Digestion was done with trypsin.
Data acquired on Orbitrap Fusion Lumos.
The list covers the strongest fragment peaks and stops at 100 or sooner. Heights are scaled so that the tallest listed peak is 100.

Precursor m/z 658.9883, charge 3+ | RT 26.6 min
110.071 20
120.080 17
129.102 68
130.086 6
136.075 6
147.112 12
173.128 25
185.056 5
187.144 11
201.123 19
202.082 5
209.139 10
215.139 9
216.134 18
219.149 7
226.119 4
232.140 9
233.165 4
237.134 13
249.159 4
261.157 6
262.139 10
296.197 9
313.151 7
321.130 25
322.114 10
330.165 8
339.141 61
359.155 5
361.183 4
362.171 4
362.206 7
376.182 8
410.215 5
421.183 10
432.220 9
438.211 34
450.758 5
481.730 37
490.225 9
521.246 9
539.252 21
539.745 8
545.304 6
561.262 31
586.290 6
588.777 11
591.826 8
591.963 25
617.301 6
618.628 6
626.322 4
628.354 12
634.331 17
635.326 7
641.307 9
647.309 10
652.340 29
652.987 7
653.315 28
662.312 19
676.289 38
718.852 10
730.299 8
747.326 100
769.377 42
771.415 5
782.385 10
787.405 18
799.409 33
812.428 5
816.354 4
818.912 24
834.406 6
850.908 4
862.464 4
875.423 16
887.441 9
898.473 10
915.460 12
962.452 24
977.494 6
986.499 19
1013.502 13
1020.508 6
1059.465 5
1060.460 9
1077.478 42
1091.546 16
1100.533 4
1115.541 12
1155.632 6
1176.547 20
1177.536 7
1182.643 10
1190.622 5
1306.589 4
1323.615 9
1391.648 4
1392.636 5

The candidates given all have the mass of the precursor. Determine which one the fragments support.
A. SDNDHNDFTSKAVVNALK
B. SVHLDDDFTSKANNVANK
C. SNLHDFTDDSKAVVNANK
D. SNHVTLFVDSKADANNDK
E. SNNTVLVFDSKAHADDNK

D. Matched b and y ions stand at 1 for A, 4 for B, 5 for C, 28 for D and 5 for E.

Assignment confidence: 0.99
Ions assigned:
mz,ion
747.33,y7
129.10,y1-H2O
339.14,b3
769.38,y14^2+
1077.48,y10
676.29,y6
481.73,y9^2+
438.21,b4
799.41,b7
561.26,y5
652.34,b6
653.32,precursor-NH3^3+
591.96,y16^3+
173.13,VT-CO internal
321.13,b3-H2O
818.91,y15^2+
962.45,y9
539.25,b5
110.07,H immonium
1176.55,y11
201.12,VT internal
662.31,y12^2+
216.13,SK internal
634.33,b6-H2O
120.08,F immonium
875.42,y8
237.13,HV internal
1013.50,b9
147.11,y1
588.78,y11^2+
187.14,TL-CO internal
322.11,b3-NH3
262.14,y2
421.18,b4-NH3
718.85,y13^2+
209.14,HV-CO internal
898.47,b8
782.39,b7-NH3
1323.62,y12
887.44,y16^2+
521.25,b5-H2O
1060.46,y10-NH3
490.23,y4
215.14,TL internal
376.18,y3
730.30,y7-NH3
362.21,TLF internal
652.99,precursor-H2O^3+
130.09,y1-NH3
261.16,LF internal
185.06,b2-NH3
202.08,b2
1059.47,y10-H2O
410.22,a4
359.16,y3-NH3
771.42,a7
1100.53,b10
1306.59,y12-NH3
362.17,FVD internal
233.17,LF-CO internal